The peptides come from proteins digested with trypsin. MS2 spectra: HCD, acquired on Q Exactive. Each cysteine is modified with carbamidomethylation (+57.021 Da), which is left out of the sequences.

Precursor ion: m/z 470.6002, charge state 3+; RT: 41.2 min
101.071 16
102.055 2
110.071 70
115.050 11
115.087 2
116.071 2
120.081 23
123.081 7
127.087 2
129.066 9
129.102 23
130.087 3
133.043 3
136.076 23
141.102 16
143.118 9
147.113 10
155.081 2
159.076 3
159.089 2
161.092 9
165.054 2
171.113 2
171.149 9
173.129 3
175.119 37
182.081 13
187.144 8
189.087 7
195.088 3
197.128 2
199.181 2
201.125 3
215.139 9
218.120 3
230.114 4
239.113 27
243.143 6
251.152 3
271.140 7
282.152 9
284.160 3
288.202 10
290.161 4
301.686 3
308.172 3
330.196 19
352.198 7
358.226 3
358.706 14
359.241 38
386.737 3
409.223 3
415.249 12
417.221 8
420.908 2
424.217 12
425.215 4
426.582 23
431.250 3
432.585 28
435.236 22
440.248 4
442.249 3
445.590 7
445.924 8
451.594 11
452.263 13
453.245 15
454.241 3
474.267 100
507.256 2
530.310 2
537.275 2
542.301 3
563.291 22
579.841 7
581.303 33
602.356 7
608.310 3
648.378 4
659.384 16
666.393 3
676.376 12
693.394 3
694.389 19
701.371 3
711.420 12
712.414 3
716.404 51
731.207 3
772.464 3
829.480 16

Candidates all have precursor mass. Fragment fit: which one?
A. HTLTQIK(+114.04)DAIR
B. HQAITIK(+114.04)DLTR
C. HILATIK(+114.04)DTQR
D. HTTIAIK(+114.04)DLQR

Option A: HTLTQIK(+114.04)DAIR. Count the b and y ions that match: 13 for A, 1 for B, 2 for C and 4 for D.

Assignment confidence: firm
Annotated peaks:
ion	m/z
immonium Q	101.071
immonium H	110.071
y1+	175.119
internal-TL-CO	187.144
internal-TL-H2O	197.128
internal-TL	215.139
b4-H2O++	218.120
internal-TQ	230.114
b2+	239.113
b5-H2O++	282.152
y2+	288.202
b3+	352.198
y5++	358.706
y3+	359.241
y6++	415.249
b4-H2O+	435.236
b4+	453.245
y4+	474.267
b5-H2O+	563.291
b5+	581.303
a6+	666.393
b6-H2O+	676.376
b6+	694.389
y5+	716.404
y6+	829.480